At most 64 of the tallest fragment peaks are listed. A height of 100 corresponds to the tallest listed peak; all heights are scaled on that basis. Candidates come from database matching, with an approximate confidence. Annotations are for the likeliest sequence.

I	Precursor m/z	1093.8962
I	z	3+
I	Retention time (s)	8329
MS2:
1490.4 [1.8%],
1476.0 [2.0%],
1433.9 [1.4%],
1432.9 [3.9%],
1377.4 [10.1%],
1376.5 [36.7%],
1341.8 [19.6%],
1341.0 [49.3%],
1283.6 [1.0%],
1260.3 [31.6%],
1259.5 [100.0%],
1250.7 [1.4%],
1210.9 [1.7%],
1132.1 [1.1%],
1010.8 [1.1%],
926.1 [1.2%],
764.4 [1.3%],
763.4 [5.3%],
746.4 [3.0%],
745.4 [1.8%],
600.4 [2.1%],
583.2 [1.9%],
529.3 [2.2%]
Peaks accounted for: 1259.5 y24++, 1341.0 y25++, 1376.5 y26++, 1432.9 y27++, 529.3 b5+, 600.4 b6+, 763.4 b7+, 746.4 b7-NH3+, 764.4 b7+ 13C
Candidate peptides:
  SDVNLAYPSAEIAVMGADGAVSIIFREEINK [90%]
Modifications: none; Mass error: +5.3 ppm; Intensity explained: 72%; Observed mass: 3278.667 Da; Order not fixed by the main ion series: S1-N4, P8-K31

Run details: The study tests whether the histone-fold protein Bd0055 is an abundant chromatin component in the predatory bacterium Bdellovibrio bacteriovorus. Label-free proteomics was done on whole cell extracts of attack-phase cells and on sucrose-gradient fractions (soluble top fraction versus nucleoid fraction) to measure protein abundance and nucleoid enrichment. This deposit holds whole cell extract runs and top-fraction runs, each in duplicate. Recorded for this sample: organism: Bdellovibrio bacteriovorus; material: cells; extract: sucrose gradient top fraction (soluble cytosolic proteins); method: LTQ Orbitrap Velos, CID, 120 min stepped gradient. The sample was digested using trypsin. Note that fragmentation was by CID. Expect fragment mass errors of up to 0.5 m/z.